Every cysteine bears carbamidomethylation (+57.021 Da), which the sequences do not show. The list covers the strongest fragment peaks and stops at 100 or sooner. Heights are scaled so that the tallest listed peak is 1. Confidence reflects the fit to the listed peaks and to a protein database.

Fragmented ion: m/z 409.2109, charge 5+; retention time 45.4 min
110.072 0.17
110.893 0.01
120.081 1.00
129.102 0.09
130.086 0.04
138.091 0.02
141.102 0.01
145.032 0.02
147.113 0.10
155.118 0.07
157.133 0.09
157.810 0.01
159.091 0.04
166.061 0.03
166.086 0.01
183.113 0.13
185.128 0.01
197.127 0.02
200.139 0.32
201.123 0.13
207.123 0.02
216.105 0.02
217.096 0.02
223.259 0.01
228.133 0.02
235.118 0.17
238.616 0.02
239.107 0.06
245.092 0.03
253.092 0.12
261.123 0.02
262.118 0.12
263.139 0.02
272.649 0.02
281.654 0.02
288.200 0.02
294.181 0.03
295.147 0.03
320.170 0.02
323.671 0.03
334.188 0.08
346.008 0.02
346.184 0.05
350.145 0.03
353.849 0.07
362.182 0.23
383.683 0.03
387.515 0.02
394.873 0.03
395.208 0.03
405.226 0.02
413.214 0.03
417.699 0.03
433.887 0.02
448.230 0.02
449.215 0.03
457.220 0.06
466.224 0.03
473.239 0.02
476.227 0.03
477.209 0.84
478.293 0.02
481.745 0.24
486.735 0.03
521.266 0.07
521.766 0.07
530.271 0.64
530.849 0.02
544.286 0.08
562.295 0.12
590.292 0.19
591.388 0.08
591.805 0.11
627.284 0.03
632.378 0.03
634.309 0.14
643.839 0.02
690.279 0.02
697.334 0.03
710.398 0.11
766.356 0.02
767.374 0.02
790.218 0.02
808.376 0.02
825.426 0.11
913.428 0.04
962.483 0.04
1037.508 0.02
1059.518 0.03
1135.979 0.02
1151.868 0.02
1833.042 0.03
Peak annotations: 147.113 y(1), 294.181 y(2), 710.398 y(5), 825.426 y(6), 413.214 y(6) 2+, 962.483 y(7), 481.745 y(7) 2+, 530.271 y(8) 2+, 353.849 y(8) 3+, 643.839 y(10) 2+, 129.102 y(1)-H2O, 130.086 y(1)-NH3, 521.266 y(8)-H2O 2+, 362.182 b(3)-H2O, 477.209 b(4)-H2O, 239.107 b(4)-H2O 2+, 590.292 b(5)-H2O, 200.139 int NL-CO, 207.123 int PH-CO, 228.133 int NL, 235.118 int PH, 253.092 int HD, 261.123 int PY, 262.118 int FN, 350.145 int PHD, 110.072 Imm-H, 120.081 Imm-F, 521.766 y(8)-H2O 2+ M+1
Best candidate: ELHDLFNLPHDRPYFK as its M+1 isotope
Confidence in the match: fairly high
Mods: none
Formula: C96H137N25O25
Calculated monoisotopic mass: 2040.0217 Da
Intensity explained: 68%
Bonds covered: 7 of 15
Protein: Ufm1-specific protease 2 (UFSP2, Q9NUQ7)
Taxon: Homo sapiens

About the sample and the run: The specimen is from Homo sapiens. The protease here was trypsin. Method used for fragmentation: HCD.